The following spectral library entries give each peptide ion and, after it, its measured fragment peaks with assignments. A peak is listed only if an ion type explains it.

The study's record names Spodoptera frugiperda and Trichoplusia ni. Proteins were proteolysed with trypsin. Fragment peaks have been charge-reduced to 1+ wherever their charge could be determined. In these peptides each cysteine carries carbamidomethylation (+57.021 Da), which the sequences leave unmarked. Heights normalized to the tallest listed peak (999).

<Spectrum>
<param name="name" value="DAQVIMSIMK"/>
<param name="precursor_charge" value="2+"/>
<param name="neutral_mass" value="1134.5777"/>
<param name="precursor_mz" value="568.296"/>
<mass_to_charge>129.102 147.113 159.077 187.072 278.154 314.155 315.130 332.164 391.238 414.201 431.236 466.261 478.270 609.312 722.395 821.462 932.502 949.522</mass_to_charge>
<y>112 112 588 379 302 127 612 88 77 104 268 264 236 495 915 999 347 111</y>
<label>"y1-H2O" "y1" "a2" "b2" "y2" "int. IMS-H2O" "b3" "int. IMS" "y3" "b4" "int. VIMS" "y8-H2O++" "y4" "y5" "y6" "y7" "y8-NH3" "y8"</label>
</Spectrum>
ID confidence: 99%

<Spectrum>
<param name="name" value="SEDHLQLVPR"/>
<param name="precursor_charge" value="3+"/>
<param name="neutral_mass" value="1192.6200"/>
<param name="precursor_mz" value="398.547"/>
<mass_to_charge>175.119 189.086 225.097 242.150 253.095 255.145 272.171 371.242 431.769 441.173 469.173 484.325 489.282 595.357 612.381 710.319 725.468</mass_to_charge>
<y>508 300 78 88 533 313 999 109 84 95 142 395 100 97 786 101 545</y>
<label>"y1" "a2" "int. DH-CO" "int. LQ" "int. DH" "y2-NH3" "y2" "y3" "y7++" "a4" "b4" "y4" "y8++" "y5-NH3" "y5" "b6" "y6"</label>
</Spectrum>
ID confidence: 99%

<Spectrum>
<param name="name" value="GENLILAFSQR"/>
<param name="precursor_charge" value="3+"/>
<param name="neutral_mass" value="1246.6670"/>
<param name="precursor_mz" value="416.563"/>
<mass_to_charge>120.081 159.076 175.120 187.071 286.152 301.115 303.179 341.219 386.203 390.209 414.199 537.279 608.313 721.401</mass_to_charge>
<y>392 210 406 79 78 559 94 82 127 746 415 855 999 434</y>
<label>"F immonium" "a2" "y1" "b2" "y2-NH3" "b3" "y2" "int. NLI" "a4" "y3" "b4" "y4" "y5" "y6"</label>
</Spectrum>
ID confidence: 99%

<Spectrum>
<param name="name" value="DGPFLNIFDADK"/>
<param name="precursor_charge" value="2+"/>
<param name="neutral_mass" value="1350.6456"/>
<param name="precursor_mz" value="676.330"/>
<mass_to_charge>120.081 129.103 147.113 155.082 200.140 217.134 228.135 245.129 252.098 262.141 270.109 302.150 333.176 341.218 375.203 389.183 399.167 417.177 448.203 449.170 502.271 530.265 581.799 595.274 708.357 805.384 822.399 935.483 1082.554 1179.612</mass_to_charge>
<y>51 52 49 46 43 414 151 173 161 115 315 93 236 109 35 202 52 101 215 35 37 50 34 493 274 57 999 940 436 227</y>
<label>"F immonium" "y1-H2O" "y1" "int. GP" "int. LN-CO" "int. PF-CO" "int. LN" "int. PF" "b3-H2O" "y2" "b3" "int. GPF" "y3" "int. LNI" "int. FLN" "a4" "b4-H2O" "b4" "y4" "int. FDAD" "a5" "b5" "y10-NH3++" "y5" "y6" "y7-NH3" "y7" "y8" "y9" "y10"</label>
</Spectrum>
ID confidence: 99%